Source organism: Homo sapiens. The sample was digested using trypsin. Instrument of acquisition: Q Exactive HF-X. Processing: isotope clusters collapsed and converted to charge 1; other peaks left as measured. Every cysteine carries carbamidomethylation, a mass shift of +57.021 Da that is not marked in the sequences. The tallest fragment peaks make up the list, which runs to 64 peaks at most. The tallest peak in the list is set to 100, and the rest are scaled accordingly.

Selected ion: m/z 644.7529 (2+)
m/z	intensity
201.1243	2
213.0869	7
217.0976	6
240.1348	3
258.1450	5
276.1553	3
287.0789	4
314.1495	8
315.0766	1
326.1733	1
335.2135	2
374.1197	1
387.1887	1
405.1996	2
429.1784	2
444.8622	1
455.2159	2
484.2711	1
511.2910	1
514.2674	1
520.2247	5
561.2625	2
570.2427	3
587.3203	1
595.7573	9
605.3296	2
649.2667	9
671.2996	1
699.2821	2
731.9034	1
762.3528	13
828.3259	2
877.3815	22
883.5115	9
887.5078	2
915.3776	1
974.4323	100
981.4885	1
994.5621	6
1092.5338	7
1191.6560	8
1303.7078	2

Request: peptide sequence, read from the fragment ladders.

The neutral mass is 1287.491 Da for the 2+ precursor at m/z 644.7529.

For the y series, read from the C-terminus and start from water plus a proton (19.018):
y2 276.1553: +257.1375 = perhaps E + K, or R + T (order unknown)
y3 405.1996: +129.0443 = E
y4 520.2247: +115.0251 = D
y5 649.2667: +129.0420 = E
y6 762.3528: +113.0861 = L/I
y7 877.3815: +115.0287 = D
y8 974.4323: +97.0508 = P
Beyond the last y ion, up to the whole peptide (MH+): 314.07 = a gap (residues unknown)

The steps fix {314.07}PDLEDE{257.1375}, where a mass stands for residues that they leave open. L = Leu or Ile.

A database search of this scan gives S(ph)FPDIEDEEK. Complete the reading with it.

The gap of 314.07 is S(ph)F, calculated 314.067.
The gap of 257.1375 is EK, calculated 257.138.
The peptide's calculated mass is 1287.491 Da.

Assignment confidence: 0.99
What each peak is: y2 = 276.1553, y3 = 405.1996, y4 = 520.2247, y5 = 649.2667, y6 = 762.3528, y7 = 877.3815, y8 = 974.4323, y9 2+ = 561.2625, b2 = 315.0766, y2-H2O = 258.1450, y3-H2O = 387.1887, b2-H3PO4 = 217.0976, b3-H3PO4 = 314.1495, b4-H3PO4 = 429.1784, b6-H3PO4 = 671.2996, b8-H3PO4 = 915.3776, a2 = 287.0789, precursor-H3PO4 2+ = 595.7573, internal PD = 213.0869, internal PDI = 326.1733, internal EDE = 374.1197, internal PDIE = 455.2159, internal PDIED = 570.2427, internal PDIEDE = 699.2821